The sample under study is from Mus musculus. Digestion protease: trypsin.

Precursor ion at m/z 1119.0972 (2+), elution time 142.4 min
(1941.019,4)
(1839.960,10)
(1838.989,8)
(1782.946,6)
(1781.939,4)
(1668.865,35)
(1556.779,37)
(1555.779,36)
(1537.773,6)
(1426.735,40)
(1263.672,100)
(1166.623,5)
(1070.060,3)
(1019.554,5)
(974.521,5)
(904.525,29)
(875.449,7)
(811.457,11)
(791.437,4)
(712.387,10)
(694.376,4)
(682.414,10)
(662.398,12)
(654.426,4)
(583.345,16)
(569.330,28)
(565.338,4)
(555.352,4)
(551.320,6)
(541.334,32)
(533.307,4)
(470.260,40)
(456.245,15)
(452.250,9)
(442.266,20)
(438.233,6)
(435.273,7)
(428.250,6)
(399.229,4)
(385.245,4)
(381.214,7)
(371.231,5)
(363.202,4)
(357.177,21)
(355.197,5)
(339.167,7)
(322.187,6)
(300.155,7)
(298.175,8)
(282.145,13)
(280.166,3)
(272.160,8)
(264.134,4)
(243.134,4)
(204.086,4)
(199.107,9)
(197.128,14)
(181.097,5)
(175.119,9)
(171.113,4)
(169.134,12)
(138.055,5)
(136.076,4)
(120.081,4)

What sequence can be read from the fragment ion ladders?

Precursor (2+) at m/z 1119.0972: neutral mass 2236.180 Da.

With water plus a proton (19.018) as the starting point, the y ladder from the C-terminus reads:
y1 175.119: +156.101 = R
y2 322.187: +147.068 = F
y3 435.273: +113.086 = L/I
y5 662.398: +227.125 = tentatively A + R, or L/I + N, or Q + V, order unknown
y6 791.437: +129.039 = E
y7 904.525: +113.088 = L/I
y8 1019.554: +115.029 = D
y9 1166.623: +147.069 = F
y10 1263.672: +97.049 = P
y11 1426.735: +163.063 = Y
y12 1555.779: +129.044 = E
y13 1668.865: +113.086 = L/I
y14 1781.939: +113.074 = L/I
Taking the last y ion from MH+ leaves 455.25 = a gap, left open

b fragments, read from the N-terminus, starting with one proton (1.007):
b2 197.128: +196.121 = tentatively P + V, order unknown
b3 298.175: +101.047 = T
b4 399.229: +101.054 = T
b5 456.245: +57.016 = G
b6 569.330: +113.085 = L/I
b7 682.414: +113.084 = L/I
b8 811.457: +129.043 = E
b9 974.521: +163.064 = Y

What the steps support is <196.121>TTGLLEYPFDLE<227.125>LFR; they leave the rest open. Leu and Ile weigh the same, so both are written L.

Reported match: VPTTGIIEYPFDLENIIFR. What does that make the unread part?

196.121 = VP (calculated 196.121)
227.125 = NI (calculated 227.127)
Calculated mass 2236.178 Da; observed 2236.180 Da.

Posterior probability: 99%
Peak labels: imm F at 120.081 | imm Y at 136.076 | a2 at 169.134 | int. GI at 171.113 | y1 at 175.119 | int. PT-H2O at 181.097 | b2 at 197.128 | int. PT at 199.107 | int. IE at 243.134 | int. TGI at 272.160 | b3-H2O at 280.166 | int. PTT-H2O at 282.145 | b3 at 298.175 | int. PTT at 300.155 | y2 at 322.187 | int. LEN-H2O at 339.167 | int. LEN at 357.177 | a4 at 371.231 | b4-H2O at 381.214 | int. TGII at 385.245 | b4 at 399.229 | a5 at 428.250 | y3 at 435.273 | b5-H2O at 438.233 | b5 at 456.245 | int. LENI at 470.260 | a6 at 541.334 | b6-H2O at 551.320 | b6 at 569.330 | int. PTTGII at 583.345 | y5 at 662.398 | b7 at 682.414 | y6 at 791.437 | b8 at 811.457 | y7 at 904.525 | b9 at 974.521 | y8 at 1019.554 | y9 at 1166.623 | y10 at 1263.672 | y11 at 1426.735 | y12-H2O at 1537.773 | y12 at 1555.779 | y12 M+1 at 1556.779 | y13 at 1668.865 | y14 at 1781.939 | y14 M+1 at 1782.946